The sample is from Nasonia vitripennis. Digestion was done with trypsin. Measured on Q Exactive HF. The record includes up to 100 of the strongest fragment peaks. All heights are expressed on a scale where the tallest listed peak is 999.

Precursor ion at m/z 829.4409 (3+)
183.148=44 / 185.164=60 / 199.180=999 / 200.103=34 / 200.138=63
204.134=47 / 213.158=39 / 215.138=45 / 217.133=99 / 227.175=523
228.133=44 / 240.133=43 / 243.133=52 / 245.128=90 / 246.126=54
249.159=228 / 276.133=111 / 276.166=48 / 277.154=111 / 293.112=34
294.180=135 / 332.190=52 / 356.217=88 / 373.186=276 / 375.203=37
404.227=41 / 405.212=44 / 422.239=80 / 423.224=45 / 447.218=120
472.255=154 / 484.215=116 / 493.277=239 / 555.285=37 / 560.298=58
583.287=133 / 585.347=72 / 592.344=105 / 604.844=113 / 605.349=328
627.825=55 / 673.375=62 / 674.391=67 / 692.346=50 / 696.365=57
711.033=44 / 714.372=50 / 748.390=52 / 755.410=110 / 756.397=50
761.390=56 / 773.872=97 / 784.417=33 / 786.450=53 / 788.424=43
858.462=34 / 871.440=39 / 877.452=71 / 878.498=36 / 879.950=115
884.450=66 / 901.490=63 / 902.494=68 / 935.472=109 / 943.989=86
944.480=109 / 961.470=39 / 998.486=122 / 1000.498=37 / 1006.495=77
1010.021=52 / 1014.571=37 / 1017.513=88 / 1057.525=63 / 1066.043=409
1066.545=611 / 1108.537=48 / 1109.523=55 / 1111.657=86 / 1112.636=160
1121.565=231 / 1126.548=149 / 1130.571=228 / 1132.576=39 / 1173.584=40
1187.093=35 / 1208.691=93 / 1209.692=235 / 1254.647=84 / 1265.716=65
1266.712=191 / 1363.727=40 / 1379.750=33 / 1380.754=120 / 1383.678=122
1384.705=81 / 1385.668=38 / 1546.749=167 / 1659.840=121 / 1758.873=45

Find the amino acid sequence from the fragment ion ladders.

With m/z 829.4409 and charge 3+, the precursor has a neutral mass of 2485.301 Da.

For the y series, read from the C-terminus and start from water plus a proton (19.018):
y2 294.180: +275.162 = a gap (could be F + K, in either order)
y3 422.239: +128.059 = Q
y4 493.277: +71.038 = A
y5 592.344: +99.067 = V
y6 755.410: +163.066 = Y
y7 884.450: +129.040 = E
y8 998.486: +114.036 = N
y9 1126.548: +128.062 = Q
y10 1254.647: +128.099 = K
y11 1383.678: +129.031 = E
y12 1546.749: +163.071 = Y
y13 1659.840: +113.091 = L/I
Last y ion to whole peptide (MH+): 826.47 = residues not identified by this step

Series: b; read from: N-terminus; start: a proton (1.007):
b2 227.175: +226.168 = tentatively L/I + L/I
b3 356.217: +129.042 = E

Joining the ladders at b 356.217 and y 1659.840: 471.26 = residues not identified by this step

These steps get as far as [gap 226.168]E[gap 471.26]LYEKQNEYVAQ[gap 275.162], leaving the gaps open. L stands for leucine or isoleucine, which have the same mass.

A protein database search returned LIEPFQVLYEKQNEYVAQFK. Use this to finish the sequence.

Gap 226.168 -> LI (226.168)
Gap 471.26 -> PFQV (471.248)
Gap 275.162 -> FK (275.163)
The whole peptide comes to 2485.289 Da, against 2485.301 measured.

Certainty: 0.99
Peak identities: 185.16 -> VL-28 internal, 199.18 -> a2, 200.10 -> AQ internal, 200.14 -> QV-28 internal, 213.16 -> VL internal, 215.14 -> IE-28 internal, 217.13 -> PF-28 internal, 227.18 -> b2, 228.13 -> QV internal, 243.13 -> IE internal, 245.13 -> PF internal, 276.13 -> FQ internal, 277.15 -> y2-17, 293.11 -> YE internal, 294.18 -> y2, 356.22 -> b3, 373.19 -> PFQ internal, 375.20 -> FQV internal, 404.23 -> y3-18, 405.21 -> y3-17, 422.24 -> y3, 472.26 -> PFQV internal, 493.28 -> y4, 592.34 -> y5, 627.83 -> y10^2, 692.35 -> y11^2, 711.03 -> y17^3, 755.41 -> y6, 773.87 -> y12^2, 871.44 -> y14-17^2, 879.95 -> y14^2, 884.45 -> y7, 935.47 -> y15-17^2, 943.99 -> y15^2, 998.49 -> y8, 1017.51 -> y16^2, 1057.53 -> y17-17^2, 1066.04 -> y17^2, 1066.55 -> y17^2 iso1, 1108.54 -> y9-18, 1109.52 -> y9-17, 1121.57 -> y18-18^2, 1126.55 -> y9, 1130.57 -> y18^2, 1187.09 -> y19^2, 1254.65 -> y10, 1383.68 -> y11, 1546.75 -> y12, 1659.84 -> y13, 1758.87 -> y14